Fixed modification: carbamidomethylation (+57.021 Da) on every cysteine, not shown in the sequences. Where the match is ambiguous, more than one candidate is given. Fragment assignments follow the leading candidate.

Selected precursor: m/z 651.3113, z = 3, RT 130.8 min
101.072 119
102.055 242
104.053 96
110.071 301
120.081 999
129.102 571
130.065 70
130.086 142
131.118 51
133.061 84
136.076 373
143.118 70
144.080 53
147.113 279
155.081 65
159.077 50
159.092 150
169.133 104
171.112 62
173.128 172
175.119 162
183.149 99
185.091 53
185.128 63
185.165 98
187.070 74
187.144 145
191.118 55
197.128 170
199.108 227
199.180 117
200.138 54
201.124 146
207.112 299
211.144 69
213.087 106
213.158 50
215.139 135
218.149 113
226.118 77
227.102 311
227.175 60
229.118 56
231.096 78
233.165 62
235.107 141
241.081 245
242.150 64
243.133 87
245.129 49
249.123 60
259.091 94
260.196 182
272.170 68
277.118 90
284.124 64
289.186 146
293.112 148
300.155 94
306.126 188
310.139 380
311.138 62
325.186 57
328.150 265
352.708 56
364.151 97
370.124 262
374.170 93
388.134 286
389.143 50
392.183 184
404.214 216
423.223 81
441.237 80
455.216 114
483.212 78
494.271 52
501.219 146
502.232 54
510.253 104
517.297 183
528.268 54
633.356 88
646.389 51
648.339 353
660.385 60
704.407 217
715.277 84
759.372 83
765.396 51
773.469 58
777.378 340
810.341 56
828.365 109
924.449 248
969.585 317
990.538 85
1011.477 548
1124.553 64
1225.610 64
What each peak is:
- 102.055: a1
- 104.053: immonium M
- 120.081: immonium F
- 129.102: y1-H2O
- 130.086: y1-NH3
- 147.113: y1
- 200.138: y2-H2O
- 201.124: y2-NH3
- 218.149: y2
- 231.096: a2
- 241.081: b2-H2O
- 259.091: b2
- 289.186: y3
- 300.155: internal LDA
- 310.139: internal PET-H2O
- 328.150: internal PET
- 364.151: internal SFE
- 370.124: b3-H2O
- 388.134: b3
- 404.214: y4
- 483.212: b4-H2O
- 501.219: b4
- 517.297: y5
- 528.268: internal PETIS
- 648.339: y6
- 759.372: y7-H2O
- 777.378: y7
- 810.341: b7-H2O
- 828.365: b7
- 924.449: y8
- 1011.477: y9
- 1124.553: y10
- 1225.610: y11
Top hit: EEEIPETISFEMLDAAK - 99%
PTMs: none; Mass error: -0.6 ppm; Bond coverage: 14 of 16; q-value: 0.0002; Protein's organism: Mus musculus; Measured neutral mass: 1950.912 Da; Residues whose order the peaks leave open: P5-E6

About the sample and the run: The sample was taken from Mus musculus. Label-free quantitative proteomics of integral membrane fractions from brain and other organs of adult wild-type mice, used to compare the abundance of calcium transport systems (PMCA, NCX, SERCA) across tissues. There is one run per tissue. Sample conditions: genotype: wild type; material: lung; extract: integral membrane fraction (carbonate-extracted); time: adult. For digestion, trypsin was used.